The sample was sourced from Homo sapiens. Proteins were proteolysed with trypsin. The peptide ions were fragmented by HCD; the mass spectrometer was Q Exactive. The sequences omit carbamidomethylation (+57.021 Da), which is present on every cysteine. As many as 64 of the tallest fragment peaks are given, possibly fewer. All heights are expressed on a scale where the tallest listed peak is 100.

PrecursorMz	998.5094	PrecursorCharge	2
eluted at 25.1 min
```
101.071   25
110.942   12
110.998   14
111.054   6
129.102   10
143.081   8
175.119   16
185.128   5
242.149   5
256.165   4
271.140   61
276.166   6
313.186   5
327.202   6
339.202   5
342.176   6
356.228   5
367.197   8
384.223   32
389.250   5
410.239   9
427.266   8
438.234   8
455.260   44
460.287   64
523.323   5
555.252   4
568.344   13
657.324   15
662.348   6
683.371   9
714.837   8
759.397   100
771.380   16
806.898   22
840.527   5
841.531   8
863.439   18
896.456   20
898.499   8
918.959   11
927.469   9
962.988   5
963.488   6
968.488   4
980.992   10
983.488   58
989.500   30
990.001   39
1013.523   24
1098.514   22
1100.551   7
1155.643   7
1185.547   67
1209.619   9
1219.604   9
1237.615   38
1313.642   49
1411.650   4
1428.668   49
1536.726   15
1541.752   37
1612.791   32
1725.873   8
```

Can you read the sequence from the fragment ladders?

Precursor m/z = 998.5094, charge = 2+, neutral mass = 1995.004 Da.

Reading the y ions from the C-terminus, with water plus a proton (19.018) as the start:
y1 175.119: +156.101 = R
y2 276.166: +101.047 = T
y3 389.250: +113.084 = L/I
y4 460.287: +71.037 = A
y6 662.348: +202.061 = possibly A + M, or D + S
y7 759.397: +97.049 = P
y8 896.456: +137.059 = H
y9 983.488: +87.032 = S
y10 1098.514: +115.026 = D
y11 1185.547: +87.033 = S
y12 1313.642: +128.095 = K
y13 1428.668: +115.026 = D
y14 1541.752: +113.084 = L/I
y15 1612.791: +71.039 = A
y16 1725.873: +113.082 = L/I
From the last y ion up to MH+: 270.14 = possibly N + R

b fragments, read from the N-terminus, starting with one proton (1.007):
b2 143.081: +142.074 = a mass that would fit A + A
b3 271.140: +128.059 = Q
b4 384.223: +113.083 = L/I
b5 455.260: +71.037 = A
b6 568.344: +113.084 = L/I
b7 683.371: +115.027 = D
b9 898.499: +215.128 = possibly K + S
b10 1013.523: +115.024 = D
b11 1100.551: +87.028 = S
b12 1237.615: +137.064 = H
b 1536.726: +299.111 = a gap that this step does not resolve

Sequence with mass gaps: <142.074>QLALDKSDSHP<202.061>ALTR. L = Leu or Ile.

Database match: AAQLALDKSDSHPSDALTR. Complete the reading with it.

142.074 = AA (calculated 142.074)
202.061 = SD (calculated 202.059)
Whole peptide: calculated 1995.002 Da, measured 1995.004.

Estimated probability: 0.99
Ion assignments: [(759.397, "y7"), (1185.547, "y11"), (460.287, "y4"), (271.140, "b3"), (983.488, "y9"), (1428.668, "y13"), (1313.642, "y12"), (455.260, "b5"), (990.001, "prec-NH3++"), (1237.615, "b12"), (1541.752, "y14"), (384.223, "b4"), (1612.791, "y15"), (989.500, "prec-H2O++"), (101.071, "imm. Q"), (1013.523, "b10"), (1098.514, "y10"), (806.898, "y15++"), (896.456, "y8"), (863.439, "y16++"), (771.380, "y14++"), (175.119, "y1"), (657.324, "y12++"), (1536.726, "b15"), (568.344, "b6"), (918.959, "y17-NH3++"), (683.371, "b7"), (927.469, "y17++"), (1219.604, "b12-H2O"), (1209.619, "a12"), (427.266, "a5"), (714.837, "y13++"), (367.197, "b4-NH3"), (438.234, "b5-NH3"), (898.499, "b9"), (143.081, "b2"), (1725.873, "y16"), (1100.551, "b11"), (963.488, "y18++ iso1"), (276.166, "y2"), (662.348, "y6"), (313.186, "internal-AQL"), (389.250, "y3"), (356.228, "a4"), (185.128, "internal-LA"), (242.149, "internal-QL"), (962.988, "y18++"), (1411.650, "y13-NH3")]